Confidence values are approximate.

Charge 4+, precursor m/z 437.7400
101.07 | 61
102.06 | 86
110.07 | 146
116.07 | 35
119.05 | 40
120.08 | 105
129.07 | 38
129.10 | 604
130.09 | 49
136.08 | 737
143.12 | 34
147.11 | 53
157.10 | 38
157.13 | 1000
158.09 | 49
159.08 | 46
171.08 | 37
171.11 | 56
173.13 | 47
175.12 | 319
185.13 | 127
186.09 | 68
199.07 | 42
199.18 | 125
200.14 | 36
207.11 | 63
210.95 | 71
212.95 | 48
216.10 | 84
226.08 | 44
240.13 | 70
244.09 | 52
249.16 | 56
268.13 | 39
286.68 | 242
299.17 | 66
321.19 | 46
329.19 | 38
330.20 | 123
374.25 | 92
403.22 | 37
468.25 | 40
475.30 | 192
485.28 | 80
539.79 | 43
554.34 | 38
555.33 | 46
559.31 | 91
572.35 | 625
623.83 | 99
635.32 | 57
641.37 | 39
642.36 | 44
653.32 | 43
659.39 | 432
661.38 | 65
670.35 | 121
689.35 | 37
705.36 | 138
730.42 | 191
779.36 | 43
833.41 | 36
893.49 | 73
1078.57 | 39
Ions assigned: y(1) 175.12; y(3) 374.25; y(4) 475.30; y(5) 572.35; y(5) 2+ 286.68; y(6) 659.39; y(6) 2+ 330.20; y(7) 730.42; y(8) 893.49; y(10) 1078.57; y(10) 2+ 539.79; b(2) 185.13; y(1)-NH3 158.09; y(5)-H2O 554.34; y(5)-NH3 555.33; y(6)-H2O 641.37; y(6)-NH3 642.36; y(6)-H2O 2+ 321.19; a(2) 157.13; int. LG-CO 143.12; int. AS 159.08; int. LG 171.11; int. GQ 186.09; int. AK 200.14; int. LGQ 299.17; Imm-Q 101.07; Imm-E 102.06; Imm-Y 136.08
Putative peptide: AIN(deam)EKLGQYASPTAKR
Confidence: 0.85
Could also be: AINEKLGQYASPTAKR as its M+1 isotope, 0.10
A deamidated peptide is hard to tell from a heavier isotope of the unmodified one.
Elemental formula: C76H126N22O25; Bonds covered: 9 of 15; Order not shown by the fragments: A1-I2, N3-L6, G7-Q8, A14-K15

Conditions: The origin of the sample is Homo sapiens. Recorded for this sample: material: PBMC culture supernatant; treatment: inflammatory stimulation plus dexamethasone; method: Q Exactive LC-MS/MS. Proteins were subjected to digestion with trypsin. Fragmentation used: HCD.